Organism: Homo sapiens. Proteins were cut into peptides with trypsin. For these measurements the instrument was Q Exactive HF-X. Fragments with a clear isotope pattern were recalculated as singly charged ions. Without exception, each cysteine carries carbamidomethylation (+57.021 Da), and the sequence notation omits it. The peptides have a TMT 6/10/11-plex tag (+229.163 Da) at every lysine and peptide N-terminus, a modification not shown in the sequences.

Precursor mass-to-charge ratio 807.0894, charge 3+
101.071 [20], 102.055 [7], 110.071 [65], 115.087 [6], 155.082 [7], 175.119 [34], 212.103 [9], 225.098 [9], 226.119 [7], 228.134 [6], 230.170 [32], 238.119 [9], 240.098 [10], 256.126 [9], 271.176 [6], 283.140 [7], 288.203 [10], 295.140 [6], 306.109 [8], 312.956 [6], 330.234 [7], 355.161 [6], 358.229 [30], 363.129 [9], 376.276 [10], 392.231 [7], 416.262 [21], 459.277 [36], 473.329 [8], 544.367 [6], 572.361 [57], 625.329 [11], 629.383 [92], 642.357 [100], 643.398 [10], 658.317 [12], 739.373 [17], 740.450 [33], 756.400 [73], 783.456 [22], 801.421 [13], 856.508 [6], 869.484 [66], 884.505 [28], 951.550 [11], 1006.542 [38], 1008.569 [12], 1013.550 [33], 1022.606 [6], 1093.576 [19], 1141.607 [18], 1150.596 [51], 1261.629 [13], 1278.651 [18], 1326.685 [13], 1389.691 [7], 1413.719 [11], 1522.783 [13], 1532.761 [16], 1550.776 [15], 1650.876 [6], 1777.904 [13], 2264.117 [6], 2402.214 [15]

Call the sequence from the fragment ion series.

The uncharged mass of the precursor at m/z 807.0894 (3+) is 2418.246 Da.

y ions: C-terminus first, starting mass water plus a proton (19.018):
y1 175.119: +156.101 = R
y2 288.203: +113.084 = L/I
y3 416.262: +128.059 = Q
y5 642.357: +226.095 = maybe E + P; order not shown
y6 756.400: +114.043 = N
y7 869.484: +113.084 = L/I
y8 1006.542: +137.058 = H
y9 1093.576: +87.034 = S
y10 1150.596: +57.020 = G
y11 1278.651: +128.055 = Q
From the end of the y ladder to the whole peptide (MH+): 1140.60 = a gap (residues unknown)

Beginning at a proton (1.007), read the b ions from the N-terminus:
b1 358.229: +357.222 = Q with the terminal +229.16
b2 459.277: +101.048 = T
b3 572.361: +113.084 = L/I
b4 629.383: +57.022 = G
b6 783.456: +154.073 = maybe G + P; order not shown
b7 884.505: +101.049 = T
b8 1013.550: +129.045 = E
b9 1141.607: +128.057 = Q
b11 1326.685: +185.078 = maybe A + N, or G + Q; order not shown
b12 1413.719: +87.034 = S
b13 1550.776: +137.057 = H
b15 1777.904: +227.128 = maybe A + R, or L/I + N, or Q + V; order not shown

So far the sequence reads QTLG[gap 154.073]TEQQGSHLN[gap 226.095]QLR, with masses in place of the unread parts. Any L could be I.

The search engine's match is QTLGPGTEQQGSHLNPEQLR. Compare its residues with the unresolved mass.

154.073 Da is PG, whose residues add up to 154.074.
226.095 Da is PE, whose residues add up to 226.095.
Total: 2418.245 Da calculated, 2418.246 Da from the precursor.

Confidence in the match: 0.99
What each peak is:
175.119  y1
288.203  y2
416.262  y3
642.357  y5
756.400  y6
869.484  y7
1006.542  y8
1093.576  y9
1150.596  y10
1278.651  y11
358.229  b1
459.277  b2
572.361  b3
629.383  b4
783.456  b6
884.505  b7
1013.550  b8
1141.607  b9
1326.685  b11
1413.719  b12
1550.776  b13
1777.904  b15
271.176  y2-NH3
625.329  y5-NH3
739.373  y6-NH3
1261.629  y11-NH3
1389.691  y12-NH3
1532.761  b13-H2O
330.234  a1
544.367  a3
856.508  a7
1522.783  a13
801.421  parent-NH3(3+)
155.082  internal GP
212.103  internal NP
225.098  internal SH
228.134  internal LN
355.161  internal PEQ
101.071  Imm-Q
102.055  Imm-E
110.071  Imm-H
230.170  whole tag